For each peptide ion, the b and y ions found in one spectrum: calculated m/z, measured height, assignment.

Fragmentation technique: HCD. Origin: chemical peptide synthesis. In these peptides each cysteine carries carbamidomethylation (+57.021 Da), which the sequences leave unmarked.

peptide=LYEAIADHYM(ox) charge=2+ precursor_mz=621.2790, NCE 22
166.053 23 y1
277.155 52 b2
329.117 4 y2
383.165 2 y6++
406.197 23 b3
466.175 5 y3
477.234 28 b4
483.205 6 y8++
564.737 14 y9++
581.202 18 y4
590.318 11 b5
652.240 56 y5
661.356 3 b6
765.324 39 y6
776.383 2 b7
836.361 52 y7
913.441 5 b8
965.403 100 y8
1076.505 7 b9
1128.467 11 y9

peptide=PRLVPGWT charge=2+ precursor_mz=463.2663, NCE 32
120.066 47 y1
233.660 2 b4++
254.161 10 b2
282.187 4 b5++
306.145 7 y2
367.245 12 b3
403.737 6 b7++
460.219 10 y4
466.314 60 b4
563.366 2 b5
620.388 100 b6
806.467 26 b7

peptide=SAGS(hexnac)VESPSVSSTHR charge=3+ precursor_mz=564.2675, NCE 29
159.076 48 b2
175.119 11 y1
216.098 19 b3
435.725 9 y8++
479.241 25 y9++
500.258 8 y4
543.762 7 y10++
587.290 28 y5
593.297 18 y11++
686.358 7 y6
773.390 7 y7
870.443 100 y8
957.475 54 y9
1086.517 76 y10
1185.586 10 y11

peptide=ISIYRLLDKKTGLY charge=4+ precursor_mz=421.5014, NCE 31
182.081 73 y1
201.123 22 b2
295.165 5 y2
317.190 2 b5++
355.216 6 y6++
412.729 3 y7++
453.234 2 y4
457.266 2 y11+++
469.271 2 y8++
494.961 12 y12+++
523.971 50 y13+++
603.864 10 y10++
615.882 1 b10++
633.372 10 b5
685.396 100 y11++
694.917 45 b12++
709.424 7 y6
741.938 6 y12++
746.456 6 b6
824.451 7 y7

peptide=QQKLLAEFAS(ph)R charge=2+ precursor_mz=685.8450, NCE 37
175.119 85 y1
257.124 100 b2
498.303 45 b4
760.303 19 y6
873.387 24 y7

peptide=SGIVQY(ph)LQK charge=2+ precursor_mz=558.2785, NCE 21
145.061 1 b2
147.113 15 y1
258.145 64 b3
275.171 7 y2
357.213 28 b4
388.255 6 y3
429.710 44 y6++
485.272 9 b5
486.252 20 y7++
514.762 4 y8++
631.285 30 y4
728.302 6 b6
759.344 72 y5
841.386 10 b7
858.412 100 y6
969.444 15 b8
971.496 3 y7

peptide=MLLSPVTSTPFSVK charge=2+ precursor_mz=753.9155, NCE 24
147.113 4 y1
245.132 55 b2
246.181 1 y2
333.213 2 y3
358.216 27 b3
445.248 30 b4
531.795 44 y10++
542.301 2 b5
575.311 18 y11++
577.334 11 y5
631.853 4 y12++
641.369 2 b6
678.382 5 y6
688.395 2 y13++
765.414 8 y7
829.449 1 b8
866.462 18 y8
930.496 2 b9
965.530 6 y9
1062.583 100 y10
1149.615 42 y11
1262.699 20 y12

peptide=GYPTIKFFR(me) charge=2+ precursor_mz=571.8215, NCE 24
189.135 1 y1
221.092 3 b2
419.193 1 b4
461.779 100 y7++
483.271 4 y3
532.277 1 b5
543.311 1 y8++
611.366 7 y4
724.450 4 y5
825.498 4 y6
922.551 14 y7

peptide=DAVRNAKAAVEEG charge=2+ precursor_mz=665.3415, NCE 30
187.071 44 b2
334.124 25 y3
413.730 35 b8++
449.249 45 b9++
498.783 37 b10++
563.304 75 b11++
607.828 54 y12++
627.321 52 b6
627.826 100 b12++
755.416 48 b7
826.453 37 b8
897.490 49 b9
996.559 75 b10